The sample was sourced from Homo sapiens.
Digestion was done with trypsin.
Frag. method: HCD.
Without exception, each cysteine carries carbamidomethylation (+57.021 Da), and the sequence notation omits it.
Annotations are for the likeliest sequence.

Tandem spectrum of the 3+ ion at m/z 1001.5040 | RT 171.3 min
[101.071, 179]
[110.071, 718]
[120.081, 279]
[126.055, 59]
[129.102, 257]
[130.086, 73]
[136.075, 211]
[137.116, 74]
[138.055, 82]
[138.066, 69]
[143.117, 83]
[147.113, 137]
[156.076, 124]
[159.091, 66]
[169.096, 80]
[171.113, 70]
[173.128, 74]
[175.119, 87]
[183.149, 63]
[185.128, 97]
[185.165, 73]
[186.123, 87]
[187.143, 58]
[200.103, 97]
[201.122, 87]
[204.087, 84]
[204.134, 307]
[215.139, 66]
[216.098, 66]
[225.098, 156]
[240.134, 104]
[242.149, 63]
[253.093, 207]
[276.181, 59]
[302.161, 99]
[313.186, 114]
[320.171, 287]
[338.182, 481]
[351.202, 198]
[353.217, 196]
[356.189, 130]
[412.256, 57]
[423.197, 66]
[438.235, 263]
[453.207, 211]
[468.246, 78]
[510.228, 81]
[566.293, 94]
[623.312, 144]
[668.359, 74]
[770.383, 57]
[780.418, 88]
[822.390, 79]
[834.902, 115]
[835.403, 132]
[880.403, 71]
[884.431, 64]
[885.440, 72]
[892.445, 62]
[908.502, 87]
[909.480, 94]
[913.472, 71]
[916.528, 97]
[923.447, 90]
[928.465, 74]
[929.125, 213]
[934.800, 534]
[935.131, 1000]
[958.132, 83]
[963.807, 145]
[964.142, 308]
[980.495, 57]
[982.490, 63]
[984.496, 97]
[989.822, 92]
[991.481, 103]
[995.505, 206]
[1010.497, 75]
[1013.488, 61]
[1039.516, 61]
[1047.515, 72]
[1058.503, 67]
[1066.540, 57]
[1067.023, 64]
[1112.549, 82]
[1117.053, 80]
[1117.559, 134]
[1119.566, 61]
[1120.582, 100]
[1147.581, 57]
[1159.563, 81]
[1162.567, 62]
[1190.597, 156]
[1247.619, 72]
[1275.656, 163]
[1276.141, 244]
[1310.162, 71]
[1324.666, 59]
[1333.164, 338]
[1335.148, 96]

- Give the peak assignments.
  [(935.131, "y24+++ M+1"), (110.071, "H immonium"), (934.800, "y24+++"), (338.182, "b3"), (1333.164, "y23++"), (964.142, "y25+++ M+1"), (204.134, "y2"), (320.171, "b3-H2O"), (120.081, "F immonium"), (438.235, "y4"), (129.102, "y1-H2O"), (136.075, "Y immonium"), (453.207, "b4"), (253.093, "internal-HN[+0.9840]"), (995.505, "parent-H2O+++"), (351.202, "y3"), (101.071, "Q immonium"), (1275.656, "y22++"), (225.098, "internal-SH"), (1190.597, "y20++"), (963.807, "y25+++"), (623.312, "b6"), (147.113, "y1"), (1117.559, "y19++ M+1"), (835.403, "b14++ M+1"), (834.902, "b14++"), (984.496, "b9"), (566.293, "y5"), (909.480, "y8"), (780.418, "y7"), (186.123, "y2-H2O"), (201.122, "b2"), (143.117, "internal-GI-CO"), (510.228, "b5"), (1117.053, "y19++"), (928.465, "y16++"), (173.128, "a2"), (130.086, "y1-NH3"), (1047.515, "b18++"), (171.113, "internal-GI"), (423.197, "internal-HN[+0.9840]GI"), (216.098, "internal-NT"), (215.139, "internal-TL"), (242.149, "internal-LQ"), (1162.567, "b20++"), (892.445, "y8-NH3"), (1324.666, "y23-NH3++"), (187.143, "internal-TL-CO"), (1147.581, "b10"), (770.383, "b7"), (1066.540, "y18++")]

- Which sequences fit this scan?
  LSHN[+0.9840]GIFTLYSYRDPNTIETLQSFGK (high)